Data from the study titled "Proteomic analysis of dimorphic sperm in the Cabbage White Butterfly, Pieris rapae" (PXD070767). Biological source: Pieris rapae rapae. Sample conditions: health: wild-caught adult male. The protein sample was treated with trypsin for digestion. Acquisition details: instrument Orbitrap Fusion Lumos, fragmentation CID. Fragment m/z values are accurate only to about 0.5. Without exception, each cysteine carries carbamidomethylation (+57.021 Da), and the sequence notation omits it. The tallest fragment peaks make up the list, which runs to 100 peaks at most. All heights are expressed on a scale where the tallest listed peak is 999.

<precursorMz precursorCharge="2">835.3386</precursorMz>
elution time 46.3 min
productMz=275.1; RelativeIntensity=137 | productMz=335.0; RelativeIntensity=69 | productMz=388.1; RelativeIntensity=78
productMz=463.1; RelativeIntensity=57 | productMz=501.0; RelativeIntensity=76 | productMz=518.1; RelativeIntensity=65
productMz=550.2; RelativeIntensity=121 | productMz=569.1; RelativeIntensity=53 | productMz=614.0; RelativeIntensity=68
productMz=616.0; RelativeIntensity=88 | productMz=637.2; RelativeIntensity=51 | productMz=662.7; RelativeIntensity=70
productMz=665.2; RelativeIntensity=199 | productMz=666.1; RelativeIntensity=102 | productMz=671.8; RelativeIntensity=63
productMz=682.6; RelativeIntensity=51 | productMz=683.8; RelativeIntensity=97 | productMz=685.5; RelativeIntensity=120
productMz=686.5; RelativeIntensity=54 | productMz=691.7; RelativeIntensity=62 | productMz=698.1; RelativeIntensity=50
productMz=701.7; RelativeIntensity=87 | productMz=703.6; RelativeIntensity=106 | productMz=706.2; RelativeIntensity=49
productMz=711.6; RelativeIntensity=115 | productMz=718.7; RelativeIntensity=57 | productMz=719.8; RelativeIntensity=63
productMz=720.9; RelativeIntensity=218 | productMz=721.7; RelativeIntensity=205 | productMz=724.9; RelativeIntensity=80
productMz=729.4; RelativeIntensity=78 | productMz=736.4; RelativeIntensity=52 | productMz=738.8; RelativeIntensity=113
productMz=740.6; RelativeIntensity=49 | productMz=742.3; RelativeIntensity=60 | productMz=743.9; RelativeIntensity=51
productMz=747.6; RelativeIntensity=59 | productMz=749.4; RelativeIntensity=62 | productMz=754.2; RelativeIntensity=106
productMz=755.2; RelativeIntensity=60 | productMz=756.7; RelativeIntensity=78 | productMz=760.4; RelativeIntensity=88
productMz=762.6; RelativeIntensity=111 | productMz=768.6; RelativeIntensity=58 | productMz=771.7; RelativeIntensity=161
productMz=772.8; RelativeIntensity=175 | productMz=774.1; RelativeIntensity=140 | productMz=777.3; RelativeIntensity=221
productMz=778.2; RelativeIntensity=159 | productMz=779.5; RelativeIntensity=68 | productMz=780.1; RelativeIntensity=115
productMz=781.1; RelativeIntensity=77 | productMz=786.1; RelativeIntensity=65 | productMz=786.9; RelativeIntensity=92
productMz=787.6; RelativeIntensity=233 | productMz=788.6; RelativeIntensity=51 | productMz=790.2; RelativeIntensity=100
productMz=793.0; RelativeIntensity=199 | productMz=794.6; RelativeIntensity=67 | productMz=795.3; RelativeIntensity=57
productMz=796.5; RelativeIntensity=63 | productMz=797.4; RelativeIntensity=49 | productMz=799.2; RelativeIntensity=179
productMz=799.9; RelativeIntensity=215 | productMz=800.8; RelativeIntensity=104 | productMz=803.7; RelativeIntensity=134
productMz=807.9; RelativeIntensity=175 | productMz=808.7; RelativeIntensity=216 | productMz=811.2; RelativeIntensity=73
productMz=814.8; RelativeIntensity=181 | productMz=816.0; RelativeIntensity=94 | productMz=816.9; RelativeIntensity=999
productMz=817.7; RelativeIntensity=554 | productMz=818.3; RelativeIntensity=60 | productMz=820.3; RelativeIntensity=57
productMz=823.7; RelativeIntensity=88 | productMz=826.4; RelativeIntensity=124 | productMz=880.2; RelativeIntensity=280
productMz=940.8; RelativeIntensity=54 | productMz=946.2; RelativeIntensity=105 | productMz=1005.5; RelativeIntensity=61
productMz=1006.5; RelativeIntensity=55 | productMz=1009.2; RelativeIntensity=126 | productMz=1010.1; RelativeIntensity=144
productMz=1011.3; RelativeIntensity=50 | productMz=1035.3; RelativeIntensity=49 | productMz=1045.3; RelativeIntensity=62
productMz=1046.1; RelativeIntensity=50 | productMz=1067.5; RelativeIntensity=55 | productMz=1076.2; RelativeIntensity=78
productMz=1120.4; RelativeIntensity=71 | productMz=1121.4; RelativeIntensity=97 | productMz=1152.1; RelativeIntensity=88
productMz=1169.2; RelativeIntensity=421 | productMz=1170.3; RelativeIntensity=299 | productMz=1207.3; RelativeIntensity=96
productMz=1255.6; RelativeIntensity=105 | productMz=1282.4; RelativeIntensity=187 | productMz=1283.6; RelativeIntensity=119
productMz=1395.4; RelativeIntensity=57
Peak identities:
335.0	y2 +CR
463.1	y4 +GA
550.2	y5 +S
665.2	y6 +D
793.0	y7 +Q
880.2	y8 +S
1009.2	y9 +E
1169.2	y10 +C
1282.4	y11 +L
1395.4	y12 +L
275.1	b2 +NC
501.0	b4 +LL
790.2	b6 +CE
1005.5	b8 +SQ
1120.4	b9 +D
1207.3	b10 +S
826.4	precursor-H2O 2+
666.1	y6 isotope
1170.3	y10 isotope
Candidate: NCLLCESQDSGACR (confidence 0.99)
Monoisotopic mass: 1668.6654 Da; Intensity explained: 24%; Bond coverage: 10 of 13; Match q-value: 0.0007; Precursor neutral mass: 1668.663 Da; Stretches of unproven order: N1-C2, G11-A12, C13-R14